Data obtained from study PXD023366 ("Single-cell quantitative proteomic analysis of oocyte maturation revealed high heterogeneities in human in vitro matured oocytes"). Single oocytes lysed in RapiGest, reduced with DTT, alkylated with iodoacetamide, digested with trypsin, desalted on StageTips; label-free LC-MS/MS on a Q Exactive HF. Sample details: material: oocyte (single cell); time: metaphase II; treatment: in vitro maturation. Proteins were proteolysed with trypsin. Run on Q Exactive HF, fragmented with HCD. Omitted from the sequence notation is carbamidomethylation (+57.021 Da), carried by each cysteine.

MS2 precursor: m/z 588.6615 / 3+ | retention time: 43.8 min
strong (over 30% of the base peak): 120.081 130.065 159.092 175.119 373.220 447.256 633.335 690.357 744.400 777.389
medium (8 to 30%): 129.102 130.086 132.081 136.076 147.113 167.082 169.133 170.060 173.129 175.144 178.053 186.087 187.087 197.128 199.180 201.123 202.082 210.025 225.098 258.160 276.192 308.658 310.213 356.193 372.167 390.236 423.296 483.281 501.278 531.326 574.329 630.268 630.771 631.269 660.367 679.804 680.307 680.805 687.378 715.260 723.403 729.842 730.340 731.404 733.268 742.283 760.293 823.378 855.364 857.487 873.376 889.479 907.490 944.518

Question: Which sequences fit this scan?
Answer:
1. PVLIGNEPSLGVSQPTR - confident, 99%

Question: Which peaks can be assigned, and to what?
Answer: a2 (169.133); y1 (175.119); b2 (197.128); b3 (310.213); y3-NH3 (356.193); y3 (373.220); b4 (423.296); y4 (501.278); y6 (687.378); b7 (723.403); y7 (744.400); y8 (857.487); b9-H2O (889.479); b9 (907.490); y9 (944.518)

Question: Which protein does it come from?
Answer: Branched-chain-amino-acid aminotransferase, mitochondrial (BCAT2, O15382), residues 171 to 187.

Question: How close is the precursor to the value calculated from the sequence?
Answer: Theory gives m/z 588.6599; the error is then +2.8 ppm.

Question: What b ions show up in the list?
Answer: b2, b3, b4, b7 and b9.

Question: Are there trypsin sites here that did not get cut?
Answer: No site was missed.